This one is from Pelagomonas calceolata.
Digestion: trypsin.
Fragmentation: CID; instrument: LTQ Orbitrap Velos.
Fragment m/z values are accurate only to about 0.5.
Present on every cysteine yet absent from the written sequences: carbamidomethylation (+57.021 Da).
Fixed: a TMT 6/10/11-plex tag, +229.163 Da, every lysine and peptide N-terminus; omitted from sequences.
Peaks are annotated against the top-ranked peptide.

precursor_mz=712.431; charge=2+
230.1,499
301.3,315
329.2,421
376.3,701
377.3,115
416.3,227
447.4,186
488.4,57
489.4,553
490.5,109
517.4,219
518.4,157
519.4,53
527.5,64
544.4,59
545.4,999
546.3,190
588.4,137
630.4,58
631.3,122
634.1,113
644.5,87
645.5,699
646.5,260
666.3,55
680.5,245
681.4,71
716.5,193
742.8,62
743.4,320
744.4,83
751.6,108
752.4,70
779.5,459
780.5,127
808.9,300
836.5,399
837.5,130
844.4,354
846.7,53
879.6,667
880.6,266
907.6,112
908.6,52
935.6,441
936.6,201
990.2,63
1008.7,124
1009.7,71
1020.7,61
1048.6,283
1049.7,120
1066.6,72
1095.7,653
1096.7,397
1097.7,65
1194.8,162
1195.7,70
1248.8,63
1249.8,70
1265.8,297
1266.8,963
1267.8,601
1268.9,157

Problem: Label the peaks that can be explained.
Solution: 301.3 = a1 | 329.2 = b1 | 376.3 = y1 | 377.3 = y1 M+1 | 416.3 = b2 | 489.4 = y2 | 490.5 = y2 M+1 | 517.4 = a3 | 545.4 = b3 | 546.3 = b3 M+1 | 588.4 = y3 | 645.5 = y4 | 646.5 = y4 M+1 | 680.5 = a4 | 716.5 = y5 | 779.5 = b5 | 780.5 = b5 M+1 | 836.5 = b6 | 837.5 = b6 M+1 | 879.6 = y6 | 880.6 = y6 M+1 | 907.6 = a7 | 935.6 = b7 | 936.6 = b7 M+1 | 1008.7 = y7 | 1009.7 = y7 M+1 | 1020.7 = a8 | 1048.6 = b8 | 1049.7 = b8 M+1 | 1095.7 = y8 | 1096.7 = y8 M+1

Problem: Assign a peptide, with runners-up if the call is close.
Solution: {"VSEYAGVLK": 0.99}

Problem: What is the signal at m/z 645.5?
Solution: What appears at m/z 645.5 is y4, namely the last 4 residues (GVLK), charge 1+.

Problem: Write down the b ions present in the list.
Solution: b1, b2, b3, b5, b6, b7 and b8.

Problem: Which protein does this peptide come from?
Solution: Uncharacterized protein (PCAL00307_LOCUS6637, A0A7S4E5T7), residues 151 to 159.

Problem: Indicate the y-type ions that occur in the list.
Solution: y1, y2, y3, y4, y5, y6, y7 and y8.